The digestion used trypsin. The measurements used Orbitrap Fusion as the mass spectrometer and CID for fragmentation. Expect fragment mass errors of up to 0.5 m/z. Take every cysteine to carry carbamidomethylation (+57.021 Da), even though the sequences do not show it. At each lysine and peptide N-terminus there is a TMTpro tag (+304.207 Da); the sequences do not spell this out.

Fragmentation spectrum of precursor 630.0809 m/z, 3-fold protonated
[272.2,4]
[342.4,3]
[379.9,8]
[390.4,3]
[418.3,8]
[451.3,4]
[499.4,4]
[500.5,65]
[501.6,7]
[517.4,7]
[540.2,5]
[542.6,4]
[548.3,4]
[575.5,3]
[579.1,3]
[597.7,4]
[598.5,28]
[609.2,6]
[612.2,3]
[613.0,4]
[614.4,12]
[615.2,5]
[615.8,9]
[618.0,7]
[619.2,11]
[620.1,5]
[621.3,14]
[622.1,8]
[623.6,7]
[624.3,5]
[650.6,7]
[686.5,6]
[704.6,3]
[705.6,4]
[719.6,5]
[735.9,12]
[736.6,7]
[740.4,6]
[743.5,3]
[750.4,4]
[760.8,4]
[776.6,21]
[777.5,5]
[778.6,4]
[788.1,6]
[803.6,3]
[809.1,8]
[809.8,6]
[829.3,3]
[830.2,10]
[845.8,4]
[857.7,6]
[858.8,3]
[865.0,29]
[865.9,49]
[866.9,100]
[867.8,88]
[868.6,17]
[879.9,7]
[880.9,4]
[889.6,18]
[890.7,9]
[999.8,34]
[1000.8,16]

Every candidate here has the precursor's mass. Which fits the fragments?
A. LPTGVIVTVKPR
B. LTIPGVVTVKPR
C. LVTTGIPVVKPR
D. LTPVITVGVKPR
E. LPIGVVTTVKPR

C, peptide LVTTGIPVVKPR. Counting the matched b and y ions gives 7 for A, 7 for B, 15 for C, 7 for D and 7 for E.

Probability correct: 99%
Marked peaks:
m/z 272.2: y2
m/z 390.4: a1
m/z 418.3: b1
m/z 499.4: b2-H2O
m/z 500.5: y6^2
m/z 517.4: b2
m/z 704.6: y3
m/z 719.6: b4
m/z 735.9: y11^2
m/z 776.6: b5
m/z 777.5: b5 isotope
m/z 803.6: y4
m/z 809.1: b10^2
m/z 857.7: b11^2
m/z 889.6: b6
m/z 890.7: b6 isotope
m/z 999.8: y6
m/z 1000.8: y6 isotope